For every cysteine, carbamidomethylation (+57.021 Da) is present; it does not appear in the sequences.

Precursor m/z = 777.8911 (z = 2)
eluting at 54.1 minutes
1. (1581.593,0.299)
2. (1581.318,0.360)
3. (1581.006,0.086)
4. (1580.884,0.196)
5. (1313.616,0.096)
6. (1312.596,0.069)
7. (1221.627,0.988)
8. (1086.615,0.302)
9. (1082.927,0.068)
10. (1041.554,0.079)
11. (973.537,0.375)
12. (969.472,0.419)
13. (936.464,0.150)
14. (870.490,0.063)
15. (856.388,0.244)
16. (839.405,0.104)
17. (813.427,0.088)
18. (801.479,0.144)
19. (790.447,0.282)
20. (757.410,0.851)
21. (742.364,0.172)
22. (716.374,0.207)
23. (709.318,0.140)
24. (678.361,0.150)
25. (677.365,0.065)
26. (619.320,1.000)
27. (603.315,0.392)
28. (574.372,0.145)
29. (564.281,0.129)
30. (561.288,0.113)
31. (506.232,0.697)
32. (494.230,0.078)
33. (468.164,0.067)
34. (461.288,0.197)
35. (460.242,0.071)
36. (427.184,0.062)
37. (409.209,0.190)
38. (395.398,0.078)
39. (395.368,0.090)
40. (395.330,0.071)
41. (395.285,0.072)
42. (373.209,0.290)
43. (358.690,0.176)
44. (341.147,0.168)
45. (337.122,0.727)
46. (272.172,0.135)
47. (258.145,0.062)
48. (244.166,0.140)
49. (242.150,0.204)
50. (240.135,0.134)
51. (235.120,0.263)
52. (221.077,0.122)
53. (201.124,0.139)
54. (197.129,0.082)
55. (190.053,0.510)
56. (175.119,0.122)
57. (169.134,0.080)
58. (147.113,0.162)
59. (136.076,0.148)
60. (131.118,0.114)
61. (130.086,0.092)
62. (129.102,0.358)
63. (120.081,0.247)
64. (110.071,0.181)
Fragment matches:
y2	221.077
y7	742.364
y8	839.405
y9	936.464
b4	506.232
b5	619.320
b6	716.374
b7	813.427
b11	1221.627
internal PPVD	409.209
internal PPPPVD	603.315
immonium Y	136.076
Leading candidate: RAYDIPPPPVDISD, probability 0.85
Molecular formula: C70H107N17O23
Theoretical neutral mass: 1553.7726 Da
Bonds covered: 6 of 13
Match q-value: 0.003
Species: Schistosoma mansoni
Observed mass: 1553.768 Da
Residues the ladder does not order: R1-D4, P8-D11, S13-D14

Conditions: In terms of species, the sample is from Schistosoma mansoni. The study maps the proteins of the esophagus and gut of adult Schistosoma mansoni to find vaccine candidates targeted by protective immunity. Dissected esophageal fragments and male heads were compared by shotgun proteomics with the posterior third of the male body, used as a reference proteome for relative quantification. Proteolytic enzyme: trypsin.